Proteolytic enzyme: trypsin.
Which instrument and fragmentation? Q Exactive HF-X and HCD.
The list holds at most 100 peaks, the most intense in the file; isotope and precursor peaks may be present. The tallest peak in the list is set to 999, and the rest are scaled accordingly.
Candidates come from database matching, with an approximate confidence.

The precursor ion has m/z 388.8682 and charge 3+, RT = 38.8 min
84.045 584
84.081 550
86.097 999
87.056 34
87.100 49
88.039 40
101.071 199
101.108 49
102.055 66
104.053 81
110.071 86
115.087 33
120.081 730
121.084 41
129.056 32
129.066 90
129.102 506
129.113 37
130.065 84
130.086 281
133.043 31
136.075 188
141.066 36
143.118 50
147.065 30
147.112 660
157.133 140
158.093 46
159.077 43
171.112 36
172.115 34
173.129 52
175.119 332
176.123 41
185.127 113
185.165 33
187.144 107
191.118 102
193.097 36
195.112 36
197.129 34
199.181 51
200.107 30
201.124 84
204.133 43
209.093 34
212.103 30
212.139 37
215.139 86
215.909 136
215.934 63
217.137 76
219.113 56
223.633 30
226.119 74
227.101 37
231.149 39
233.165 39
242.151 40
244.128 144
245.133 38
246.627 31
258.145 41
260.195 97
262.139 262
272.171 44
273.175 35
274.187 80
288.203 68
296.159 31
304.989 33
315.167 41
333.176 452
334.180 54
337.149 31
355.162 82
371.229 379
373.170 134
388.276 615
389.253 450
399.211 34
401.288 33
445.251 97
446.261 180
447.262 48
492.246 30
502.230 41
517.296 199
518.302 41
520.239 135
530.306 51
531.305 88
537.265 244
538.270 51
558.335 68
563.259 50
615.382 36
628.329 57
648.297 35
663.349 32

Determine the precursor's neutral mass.
The value is 1163.583 Da, the product of (m/z − 1.00728) and 3.

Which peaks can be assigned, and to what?
- imm. E-H2O, 84.045
- imm. K-NH3, 84.081
- imm. L/I, 86.097
- imm. L/I 13C, 87.100
- imm. D, 88.039
- imm. Q, 101.071
- a1, 101.108
- imm. E, 102.055
- imm. F, 120.081
- imm. F 13C, 121.084
- y1-H2O, 129.102
- y1-NH3, 130.086
- y1, 147.112
- int(AI-CO), 157.133
- int(AI), 185.127
- y4++, 223.633
- b2-H2O, 226.119
- b2-NH3, 227.101
- b2, 244.128
- b2 13C, 245.133
- y2, 262.139
- y3-H2O, 315.167
- y3, 333.176
- y3 13C, 334.180
- b3-H2O, 355.162
- b3, 373.170
- y4, 446.261
- y4 13C, 447.262
- a4, 492.246
- b4-H2O, 502.230
- y5, 517.296
- y5 13C, 518.302
- b4, 520.239
- y6-NH3, 628.329
- b5, 648.297

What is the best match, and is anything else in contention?
1. KDEFQAIADK, 0.99

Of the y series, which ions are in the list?
y1, y2, y3, y4 and y5.